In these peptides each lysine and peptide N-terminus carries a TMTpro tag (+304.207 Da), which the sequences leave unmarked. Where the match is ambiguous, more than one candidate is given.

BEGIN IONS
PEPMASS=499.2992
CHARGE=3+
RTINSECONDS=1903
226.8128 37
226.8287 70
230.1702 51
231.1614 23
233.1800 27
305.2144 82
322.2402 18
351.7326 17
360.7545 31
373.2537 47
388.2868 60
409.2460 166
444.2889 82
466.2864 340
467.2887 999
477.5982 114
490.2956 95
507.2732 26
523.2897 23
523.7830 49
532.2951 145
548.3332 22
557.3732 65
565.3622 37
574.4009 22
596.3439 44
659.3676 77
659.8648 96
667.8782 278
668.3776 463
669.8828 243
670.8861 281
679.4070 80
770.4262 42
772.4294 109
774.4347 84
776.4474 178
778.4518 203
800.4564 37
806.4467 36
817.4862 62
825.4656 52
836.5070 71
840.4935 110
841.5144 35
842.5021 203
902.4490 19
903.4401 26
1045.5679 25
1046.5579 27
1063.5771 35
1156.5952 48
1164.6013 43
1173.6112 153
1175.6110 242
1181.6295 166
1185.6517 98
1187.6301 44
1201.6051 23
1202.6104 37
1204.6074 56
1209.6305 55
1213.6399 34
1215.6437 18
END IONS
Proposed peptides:
1. RLQDNNK | fairly high
Chemical formula: C51[13C]14H112N16[15N]4O19 | Monoisotopic mass: 1494.8764 Da | Precursor error: -0.4 ppm | Explained intensity: 10% | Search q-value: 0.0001 | Protein: Ribonuclease Y 1 (rny1, Q6MNQ3)
Assignments:
y2 565.3622
y3 679.4070
b1^2 231.1614
b2 574.4009
b3^2 351.7326
b4 817.4862
b4^2 409.2460
b6 1045.5679
b6^2 523.2897
y2-17 548.3332
b2-17 557.3732
b4-17 800.4564
cleaved tag 305.2144

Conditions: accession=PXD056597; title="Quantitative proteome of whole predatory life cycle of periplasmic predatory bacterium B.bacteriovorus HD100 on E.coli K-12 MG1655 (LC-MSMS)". The sample is from Bdellovibrio bacteriovorus HD100. Sample details: strain: HD100 and K-12 MG1655; material: cell pellet; genotype: wild type; medium: Ca/HEPES buffer. The peptides result from digestion with trypsin. Instrument | Orbitrap Fusion Lumos.